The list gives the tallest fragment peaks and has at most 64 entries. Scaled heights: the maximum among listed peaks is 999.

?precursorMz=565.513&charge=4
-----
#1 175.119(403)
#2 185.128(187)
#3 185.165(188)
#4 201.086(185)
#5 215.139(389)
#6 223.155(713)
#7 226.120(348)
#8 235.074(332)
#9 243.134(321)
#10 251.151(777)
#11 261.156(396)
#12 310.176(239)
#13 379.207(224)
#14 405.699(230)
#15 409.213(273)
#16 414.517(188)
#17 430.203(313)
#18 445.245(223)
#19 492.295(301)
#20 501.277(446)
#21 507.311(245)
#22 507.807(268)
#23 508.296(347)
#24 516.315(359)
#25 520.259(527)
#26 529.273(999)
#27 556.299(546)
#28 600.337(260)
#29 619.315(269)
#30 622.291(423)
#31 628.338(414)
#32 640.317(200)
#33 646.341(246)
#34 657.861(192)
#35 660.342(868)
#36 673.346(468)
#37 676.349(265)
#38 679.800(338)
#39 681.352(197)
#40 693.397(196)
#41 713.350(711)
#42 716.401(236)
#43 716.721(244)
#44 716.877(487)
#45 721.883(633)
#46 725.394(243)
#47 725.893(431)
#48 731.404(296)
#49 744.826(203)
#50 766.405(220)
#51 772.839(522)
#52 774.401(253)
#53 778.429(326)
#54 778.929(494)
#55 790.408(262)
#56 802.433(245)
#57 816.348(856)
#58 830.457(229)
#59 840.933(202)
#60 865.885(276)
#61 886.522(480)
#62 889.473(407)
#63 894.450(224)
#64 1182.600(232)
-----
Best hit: RSEGVVSGEDYEEVDRYNR
Chance of being right: 0.90
Mods: none; Bonds covered: 7 of 18; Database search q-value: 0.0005; Protein match: E3 ubiquitin-protein ligase ZNF598 (Znf598, Q80YR4); Location: 294-312; Species: Mus musculus; Stretches of unproven order: R1-G4, G8-E9, Y11-N18
Explained peaks: 175.119 y1 | 430.203 b4 | 501.277 a5 | 529.273 b5 | 622.291 y9++ | 628.338 b6 | 679.800 y10++ | 772.839 y12++ | 816.348 y13++ | 865.885 y14++

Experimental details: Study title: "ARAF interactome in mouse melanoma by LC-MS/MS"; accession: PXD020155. The biological source of the sample is Mus musculus. Experimental condition: strain: NRAS-mutated mouse melanoma cells; material: cultured melanoma cells; medium: HAM F-12 with 10% fetal bovine serum; extract: anti-ARAF immunoprecipitation, on-bead tryptic digest. The digest was prepared with trypsin. Tandem mass spectra were obtained on Q Exactive HF-X by means of HCD fragmentation.